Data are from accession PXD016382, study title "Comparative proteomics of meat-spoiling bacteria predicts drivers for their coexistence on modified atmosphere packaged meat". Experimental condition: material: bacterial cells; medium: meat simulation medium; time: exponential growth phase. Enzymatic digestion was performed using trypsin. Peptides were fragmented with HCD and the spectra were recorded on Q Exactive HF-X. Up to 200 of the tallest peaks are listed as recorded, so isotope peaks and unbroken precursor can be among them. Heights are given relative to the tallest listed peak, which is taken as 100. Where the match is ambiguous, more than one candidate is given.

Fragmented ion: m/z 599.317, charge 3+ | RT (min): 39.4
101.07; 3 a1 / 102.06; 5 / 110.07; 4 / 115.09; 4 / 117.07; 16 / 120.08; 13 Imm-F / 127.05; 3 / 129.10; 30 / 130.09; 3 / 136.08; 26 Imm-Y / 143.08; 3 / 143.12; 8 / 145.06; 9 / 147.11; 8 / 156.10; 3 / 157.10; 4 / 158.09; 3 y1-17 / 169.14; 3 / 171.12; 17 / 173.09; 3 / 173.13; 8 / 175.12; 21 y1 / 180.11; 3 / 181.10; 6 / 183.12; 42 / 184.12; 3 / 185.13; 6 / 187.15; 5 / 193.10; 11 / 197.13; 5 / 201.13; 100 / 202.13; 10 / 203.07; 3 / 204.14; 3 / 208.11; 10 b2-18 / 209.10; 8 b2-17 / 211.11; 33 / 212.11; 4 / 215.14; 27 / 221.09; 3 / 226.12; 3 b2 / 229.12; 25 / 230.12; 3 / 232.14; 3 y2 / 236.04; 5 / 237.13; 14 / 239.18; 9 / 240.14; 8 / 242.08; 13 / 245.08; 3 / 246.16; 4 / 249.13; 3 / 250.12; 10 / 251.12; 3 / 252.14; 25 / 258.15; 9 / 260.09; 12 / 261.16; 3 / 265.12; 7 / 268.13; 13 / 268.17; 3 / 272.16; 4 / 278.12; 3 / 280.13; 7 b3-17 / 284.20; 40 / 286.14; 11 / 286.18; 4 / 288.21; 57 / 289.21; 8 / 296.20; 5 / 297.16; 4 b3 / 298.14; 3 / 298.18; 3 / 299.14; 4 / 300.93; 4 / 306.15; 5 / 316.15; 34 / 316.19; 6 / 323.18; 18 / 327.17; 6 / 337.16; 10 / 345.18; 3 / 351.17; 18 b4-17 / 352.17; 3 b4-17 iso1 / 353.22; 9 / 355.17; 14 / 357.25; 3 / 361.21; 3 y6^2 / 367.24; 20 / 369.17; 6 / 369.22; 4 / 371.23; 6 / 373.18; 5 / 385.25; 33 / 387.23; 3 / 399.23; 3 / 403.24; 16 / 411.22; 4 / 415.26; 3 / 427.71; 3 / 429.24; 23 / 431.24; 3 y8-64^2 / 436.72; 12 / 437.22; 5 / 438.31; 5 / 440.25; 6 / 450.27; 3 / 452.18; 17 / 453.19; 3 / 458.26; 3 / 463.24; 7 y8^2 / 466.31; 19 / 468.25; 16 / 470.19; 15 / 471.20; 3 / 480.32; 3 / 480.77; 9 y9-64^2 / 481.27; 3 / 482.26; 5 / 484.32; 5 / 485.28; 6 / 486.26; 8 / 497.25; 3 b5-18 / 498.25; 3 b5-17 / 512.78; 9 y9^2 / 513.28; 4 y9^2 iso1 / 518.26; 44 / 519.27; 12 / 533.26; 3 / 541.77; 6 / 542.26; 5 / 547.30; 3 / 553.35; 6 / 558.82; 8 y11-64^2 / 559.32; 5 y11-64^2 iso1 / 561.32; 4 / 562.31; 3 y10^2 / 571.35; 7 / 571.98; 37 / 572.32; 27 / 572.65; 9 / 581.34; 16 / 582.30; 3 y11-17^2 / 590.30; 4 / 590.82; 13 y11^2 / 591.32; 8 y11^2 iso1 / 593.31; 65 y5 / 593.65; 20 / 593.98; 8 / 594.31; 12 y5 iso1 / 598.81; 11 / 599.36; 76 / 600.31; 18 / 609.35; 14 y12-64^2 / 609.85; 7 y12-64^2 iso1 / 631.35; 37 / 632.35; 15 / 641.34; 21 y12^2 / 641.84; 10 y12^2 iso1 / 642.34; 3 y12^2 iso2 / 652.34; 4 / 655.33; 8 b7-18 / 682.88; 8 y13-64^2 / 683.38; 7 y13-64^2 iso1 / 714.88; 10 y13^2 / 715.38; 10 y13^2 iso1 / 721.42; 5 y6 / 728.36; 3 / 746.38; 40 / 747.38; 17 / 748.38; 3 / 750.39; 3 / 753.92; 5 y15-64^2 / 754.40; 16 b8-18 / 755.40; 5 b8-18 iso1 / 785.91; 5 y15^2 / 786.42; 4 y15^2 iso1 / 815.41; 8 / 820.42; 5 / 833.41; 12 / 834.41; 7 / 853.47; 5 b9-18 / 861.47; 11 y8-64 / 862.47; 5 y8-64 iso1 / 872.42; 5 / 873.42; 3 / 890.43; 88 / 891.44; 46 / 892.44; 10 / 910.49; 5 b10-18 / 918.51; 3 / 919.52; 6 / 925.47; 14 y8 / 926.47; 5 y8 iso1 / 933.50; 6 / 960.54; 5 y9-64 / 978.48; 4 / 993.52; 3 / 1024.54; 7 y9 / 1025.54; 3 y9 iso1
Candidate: QPAAFTGVVGM[+15.9949]KPTYGR
Conf.: 0.99
Other candidates: -
Elemental formula: C80H126N22O23S
Calculated mass: 1794.9087 Da
Explained intensity: 22%
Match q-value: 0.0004